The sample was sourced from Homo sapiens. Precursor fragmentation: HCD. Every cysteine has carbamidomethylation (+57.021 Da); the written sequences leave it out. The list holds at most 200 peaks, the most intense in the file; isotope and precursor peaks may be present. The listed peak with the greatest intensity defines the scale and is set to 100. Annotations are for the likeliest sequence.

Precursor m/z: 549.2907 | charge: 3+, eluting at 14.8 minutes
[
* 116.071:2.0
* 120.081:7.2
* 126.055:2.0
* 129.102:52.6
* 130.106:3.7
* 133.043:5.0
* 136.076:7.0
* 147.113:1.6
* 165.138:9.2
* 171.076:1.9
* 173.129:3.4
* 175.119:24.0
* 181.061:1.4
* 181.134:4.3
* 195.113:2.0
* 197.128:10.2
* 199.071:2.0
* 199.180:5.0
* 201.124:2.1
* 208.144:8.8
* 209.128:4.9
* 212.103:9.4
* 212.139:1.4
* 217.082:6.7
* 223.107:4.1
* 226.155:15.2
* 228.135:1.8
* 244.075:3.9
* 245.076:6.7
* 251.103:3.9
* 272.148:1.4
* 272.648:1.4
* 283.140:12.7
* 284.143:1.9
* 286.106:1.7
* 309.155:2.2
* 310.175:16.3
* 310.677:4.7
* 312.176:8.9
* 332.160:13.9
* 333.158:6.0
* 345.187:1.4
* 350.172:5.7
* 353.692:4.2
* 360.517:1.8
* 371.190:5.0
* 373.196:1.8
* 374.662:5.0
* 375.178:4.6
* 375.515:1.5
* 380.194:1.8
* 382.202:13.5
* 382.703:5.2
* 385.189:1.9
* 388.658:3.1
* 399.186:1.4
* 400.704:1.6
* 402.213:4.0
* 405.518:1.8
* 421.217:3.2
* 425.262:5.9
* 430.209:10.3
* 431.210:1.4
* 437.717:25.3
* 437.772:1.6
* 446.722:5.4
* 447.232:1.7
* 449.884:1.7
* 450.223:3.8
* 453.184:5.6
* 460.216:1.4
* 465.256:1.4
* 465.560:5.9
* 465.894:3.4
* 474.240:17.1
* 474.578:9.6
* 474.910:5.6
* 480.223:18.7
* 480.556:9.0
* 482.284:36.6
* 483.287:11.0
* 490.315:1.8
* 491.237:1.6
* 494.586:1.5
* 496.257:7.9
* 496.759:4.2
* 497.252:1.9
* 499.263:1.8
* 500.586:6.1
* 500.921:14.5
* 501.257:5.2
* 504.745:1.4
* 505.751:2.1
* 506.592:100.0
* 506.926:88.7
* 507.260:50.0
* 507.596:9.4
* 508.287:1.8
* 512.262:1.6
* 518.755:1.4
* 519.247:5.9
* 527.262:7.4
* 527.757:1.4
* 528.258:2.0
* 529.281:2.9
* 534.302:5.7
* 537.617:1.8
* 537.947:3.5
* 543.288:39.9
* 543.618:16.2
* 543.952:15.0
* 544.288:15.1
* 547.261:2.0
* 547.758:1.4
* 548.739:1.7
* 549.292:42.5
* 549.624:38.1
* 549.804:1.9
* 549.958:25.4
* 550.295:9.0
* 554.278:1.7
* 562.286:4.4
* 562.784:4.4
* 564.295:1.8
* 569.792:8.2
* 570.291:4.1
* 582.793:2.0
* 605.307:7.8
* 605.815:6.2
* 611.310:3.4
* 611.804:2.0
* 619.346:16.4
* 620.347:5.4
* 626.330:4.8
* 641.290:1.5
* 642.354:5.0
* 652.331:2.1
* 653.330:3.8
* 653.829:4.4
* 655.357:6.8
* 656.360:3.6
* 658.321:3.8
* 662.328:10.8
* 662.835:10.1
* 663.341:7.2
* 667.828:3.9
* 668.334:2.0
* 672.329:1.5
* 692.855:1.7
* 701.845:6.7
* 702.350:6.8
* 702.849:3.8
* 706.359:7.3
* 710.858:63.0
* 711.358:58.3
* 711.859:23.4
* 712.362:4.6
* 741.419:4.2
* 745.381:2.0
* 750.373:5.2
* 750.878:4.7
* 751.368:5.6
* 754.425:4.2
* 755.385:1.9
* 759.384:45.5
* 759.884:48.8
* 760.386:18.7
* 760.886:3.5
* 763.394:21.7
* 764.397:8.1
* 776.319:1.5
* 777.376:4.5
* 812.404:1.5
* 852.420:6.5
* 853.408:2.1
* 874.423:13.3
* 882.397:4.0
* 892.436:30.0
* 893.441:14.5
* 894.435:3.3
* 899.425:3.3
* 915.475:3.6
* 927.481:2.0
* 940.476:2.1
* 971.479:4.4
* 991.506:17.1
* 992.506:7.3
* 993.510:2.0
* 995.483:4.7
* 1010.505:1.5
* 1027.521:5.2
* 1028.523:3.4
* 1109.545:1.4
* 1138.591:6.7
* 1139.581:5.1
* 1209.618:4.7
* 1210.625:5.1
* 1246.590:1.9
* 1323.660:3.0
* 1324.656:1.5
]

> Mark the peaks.
y14(3+): 506.592
y14(3+) 13C: 506.926
y13(2+): 710.858
y13(2+) 13C: 711.358
y14(3+) 13C2: 507.260
y14(2+) 13C: 759.884
y14(2+): 759.384
precursor(3+): 549.292
precursor-18(3+): 543.288
precursor(3+) 13C: 549.624
y4: 482.284
y8: 892.436
precursor(3+) 13C2: 549.958
y8-18(2+): 437.717
y1: 175.119
y13(2+) 13C2: 711.859
y7: 763.394
y14(2+) 13C2: 760.386
y13(3+): 474.240
y9: 991.506
y5: 619.346
y5(2+): 310.175
precursor-18(3+) 13C: 543.618
b2: 226.155
precursor-18(3+) 13C3: 544.288
precursor-18(3+) 13C2: 543.952
y8 13C: 893.441
y7(2+): 382.202
y8-18: 874.423
PNA internal: 283.140
y4 13C: 483.287
y12(2+): 662.328
PNAF internal: 430.209
y12(2+) 13C: 662.835
y13(3+) 13C: 474.578
PN internal: 212.103
y14(3+) 13C3: 507.596
precursor(3+) 13C3: 550.295
y2: 312.176
b2-18: 208.144
y10(2+): 569.792
y7 13C: 764.397
y9(2+): 496.257
y11(2+): 605.307
PPNAF internal: 527.262
y9 13C: 992.506
imm(F): 120.081
y12(2+) 13C2: 663.341
y13-17(2+): 702.350
b6: 655.357
y13-18(2+): 701.845
NAF internal: 333.158
y3: 425.262
y13(3+) 13C2: 474.910
y5 13C: 620.347
y8(2+): 446.722
y14-18(2+): 750.373
y7(2+) 13C: 382.703
b10: 1027.521
y11 13C: 1210.625
b2-17: 209.128
PPNAFV internal: 626.330
y14-18(2+) 13C: 750.878
y11: 1209.618
y5(2+) 13C: 310.677
y13(2+) 13C3: 712.362
y12-18(2+) 13C: 653.829
b7: 754.425
y6(2+): 353.692
y9(2+) 13C: 496.759
y10(2+) 13C: 570.291
y12-18(2+): 653.330
y13-17(2+) 13C: 702.849
PNAFVE internal: 658.321
b6 13C: 656.360
y14(2+) 13C3: 760.886
b12(2+): 611.310
b10 13C: 1028.523
y12: 1323.660
PNAFV internal: 529.281
PPN internal: 309.155
b10-17(2+): 505.751
y9 13C2: 993.510
y7-18: 745.381
PP internal: 195.113
b11(2+): 582.793
PNA internal 13C: 284.143
b5: 508.287
PPNA internal: 380.194
y7-18(2+): 373.196
y12 13C: 1324.656
b10-17: 1010.505
y4-17: 465.256
PNAF internal 13C: 431.210

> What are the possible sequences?
- KPPNAFVEGSHGIHR	0.99